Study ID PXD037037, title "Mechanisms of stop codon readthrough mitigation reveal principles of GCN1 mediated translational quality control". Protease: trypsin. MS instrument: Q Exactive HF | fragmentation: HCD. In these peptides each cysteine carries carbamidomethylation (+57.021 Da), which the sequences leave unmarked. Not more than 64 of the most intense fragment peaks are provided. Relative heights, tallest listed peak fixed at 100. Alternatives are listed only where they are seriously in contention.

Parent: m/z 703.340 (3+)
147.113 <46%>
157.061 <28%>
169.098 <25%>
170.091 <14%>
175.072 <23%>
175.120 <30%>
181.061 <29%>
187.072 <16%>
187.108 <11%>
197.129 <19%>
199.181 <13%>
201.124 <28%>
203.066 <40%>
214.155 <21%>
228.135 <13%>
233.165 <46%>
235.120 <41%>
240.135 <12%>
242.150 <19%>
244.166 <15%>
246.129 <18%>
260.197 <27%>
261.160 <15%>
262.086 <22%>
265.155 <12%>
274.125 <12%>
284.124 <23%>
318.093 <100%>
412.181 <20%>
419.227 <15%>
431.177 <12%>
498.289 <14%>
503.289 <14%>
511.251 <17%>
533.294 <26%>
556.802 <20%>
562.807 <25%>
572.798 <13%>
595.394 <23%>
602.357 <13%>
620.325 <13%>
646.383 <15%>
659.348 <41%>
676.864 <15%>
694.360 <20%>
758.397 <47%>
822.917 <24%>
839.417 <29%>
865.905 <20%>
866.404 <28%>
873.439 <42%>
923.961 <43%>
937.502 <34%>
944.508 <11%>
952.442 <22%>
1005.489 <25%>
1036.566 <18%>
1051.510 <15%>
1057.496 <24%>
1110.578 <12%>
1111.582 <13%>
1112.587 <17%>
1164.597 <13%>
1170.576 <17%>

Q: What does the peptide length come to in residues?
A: 19 amino acid residues.

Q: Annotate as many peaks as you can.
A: 147.113 y1, 260.197 y2, 533.294 y5, 646.383 y6, 937.502 y8, 1036.566 y9, 659.348 y12(2+), 839.417 y15(2+), 203.066 b2, 318.093 b3, 431.177 b4, 175.072 a2

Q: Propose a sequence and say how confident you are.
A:
- SDDLCLSSGHVYQIGSELK (0.99)

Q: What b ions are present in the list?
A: b2, b3 and b4.

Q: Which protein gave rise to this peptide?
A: Polypeptide N-acetylgalactosaminyltransferase 3 (gly-3, P34678, Caenorhabditis elegans), residues 532 to 550.

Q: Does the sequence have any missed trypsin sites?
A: Missed cleavages: none.